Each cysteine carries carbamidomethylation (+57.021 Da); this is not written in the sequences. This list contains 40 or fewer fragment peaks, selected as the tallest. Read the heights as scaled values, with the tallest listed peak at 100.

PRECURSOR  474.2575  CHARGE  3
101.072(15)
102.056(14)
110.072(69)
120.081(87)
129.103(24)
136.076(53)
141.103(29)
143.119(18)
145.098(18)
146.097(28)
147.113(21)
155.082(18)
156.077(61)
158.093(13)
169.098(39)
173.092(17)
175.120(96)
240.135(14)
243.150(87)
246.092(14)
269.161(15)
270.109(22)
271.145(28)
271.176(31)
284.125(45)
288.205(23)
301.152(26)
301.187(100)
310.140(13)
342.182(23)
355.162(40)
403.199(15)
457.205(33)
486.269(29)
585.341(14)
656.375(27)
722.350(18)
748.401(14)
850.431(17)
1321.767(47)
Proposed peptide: TAFFNLAAVGQPGK - 0.90
Formula: C66H101N17O18; Calculated monoisotopic mass: 1419.7510 Da; Error: -0.3 ppm; Intensity explained: 28%; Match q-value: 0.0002; Observed mass: 1419.751 Da
What each peak is: 147.11 y_1, 301.19 y_3, 486.27 y_5, 585.34 y_6, 656.38 y_7, 173.09 b_2, 129.10 y_1-H2O, 155.08 b_2-H2O, 145.10 a_2, 101.07 immonium Q, 120.08 immonium F

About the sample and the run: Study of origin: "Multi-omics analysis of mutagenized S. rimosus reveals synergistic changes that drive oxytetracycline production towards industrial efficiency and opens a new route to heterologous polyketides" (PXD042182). Organism: Streptomyces rimosus subsp. rimosus. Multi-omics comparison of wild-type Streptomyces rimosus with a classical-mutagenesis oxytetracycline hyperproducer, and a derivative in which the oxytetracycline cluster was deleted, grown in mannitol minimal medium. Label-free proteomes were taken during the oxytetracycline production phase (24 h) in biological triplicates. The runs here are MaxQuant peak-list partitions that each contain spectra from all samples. Recorded for this sample: material: cells. Proteins were proteolysed with trypsin. Measured on Q Exactive HF. Fragment m/z values are singly charged equivalents where a charge could be assigned, and as recorded otherwise.